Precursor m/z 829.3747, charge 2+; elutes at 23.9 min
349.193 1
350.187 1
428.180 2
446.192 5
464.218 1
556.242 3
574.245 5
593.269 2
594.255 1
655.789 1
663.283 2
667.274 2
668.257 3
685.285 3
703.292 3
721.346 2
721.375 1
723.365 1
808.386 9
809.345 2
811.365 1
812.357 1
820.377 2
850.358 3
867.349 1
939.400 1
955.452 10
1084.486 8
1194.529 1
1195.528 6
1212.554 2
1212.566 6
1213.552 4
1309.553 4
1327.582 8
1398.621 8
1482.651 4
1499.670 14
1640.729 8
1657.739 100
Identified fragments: 349.193 y3, 464.218 y4, 593.269 y5, 721.346 y6, 808.386 y7, 955.452 y8, 1084.486 y9, 1212.554 y10, 1327.582 y11, 1398.621 y12, 1499.670 y13, 446.192 b5, 574.245 b6, 703.292 b7, 850.358 b8, 1194.529 b11, 1309.553 b12, 1195.528 y10-NH3, 655.789 y11-NH3^2, 1482.651 y13-NH3, 428.180 b5-H2O, 556.242 b6-H2O, 685.285 b7-H2O, 820.377 parent-H2O^2, 1657.739 parent
Ranked matches:
1. SATADQEFSKEDMAK: 99%
Calculated mass: 1656.7301 Da | Mass error: +2.9 ppm | Intensity explained: 85% | Bonds covered: 11 of 14 | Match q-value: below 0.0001 | Organism: Homo sapiens | Observed mass: 1656.735 Da | Order not fixed by the main ion series: S1-A2, M13-K15

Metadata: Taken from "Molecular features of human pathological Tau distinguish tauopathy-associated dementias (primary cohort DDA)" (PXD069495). organism=Homo sapiens. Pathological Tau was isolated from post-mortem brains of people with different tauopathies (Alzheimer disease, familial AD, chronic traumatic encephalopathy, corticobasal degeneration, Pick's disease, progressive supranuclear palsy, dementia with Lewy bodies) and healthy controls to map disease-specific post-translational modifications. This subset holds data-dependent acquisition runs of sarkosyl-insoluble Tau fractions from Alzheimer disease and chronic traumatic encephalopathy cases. Experimental condition: material: cerebral cortex; clinical group: Alzheimer disease; extract: sarkosyl-insoluble fraction. Digestion of the proteins employed trypsin. The instrument was timsTOF Pro.